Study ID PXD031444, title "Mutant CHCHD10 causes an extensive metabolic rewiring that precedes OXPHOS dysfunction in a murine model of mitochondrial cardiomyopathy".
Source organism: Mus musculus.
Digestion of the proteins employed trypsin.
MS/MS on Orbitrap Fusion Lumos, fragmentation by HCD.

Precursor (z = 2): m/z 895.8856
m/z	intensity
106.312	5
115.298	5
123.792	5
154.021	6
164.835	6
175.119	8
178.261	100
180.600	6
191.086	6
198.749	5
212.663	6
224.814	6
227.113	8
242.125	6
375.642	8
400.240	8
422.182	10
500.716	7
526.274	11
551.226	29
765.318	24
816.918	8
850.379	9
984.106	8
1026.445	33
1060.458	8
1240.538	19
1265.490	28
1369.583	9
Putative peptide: SRGPGAPC(cam)QDVDEC(cam)SR
Match confidence: 90%
Modifications: carbamidomethylation on C8 and carbamidomethylation on C14
Precursor mass error: +5.3 ppm
Bond coverage: 5 of 15
From protein: Latent-transforming growth factor beta-binding protein 4 (Ltbp4, Q8K4G1)
Organism: Mus musculus
Precursor neutral mass: 1789.757 Da
Residues the ladder does not order: S1-A6, P7-D10, V11-D12, C14-S15
Peak identities:
y1: 175.119
b2-NH3: 227.113
y3: 422.182
b6: 526.274
y4: 551.226
y6: 765.318
b10: 1026.445
b12: 1240.538
y10: 1265.490
b13: 1369.583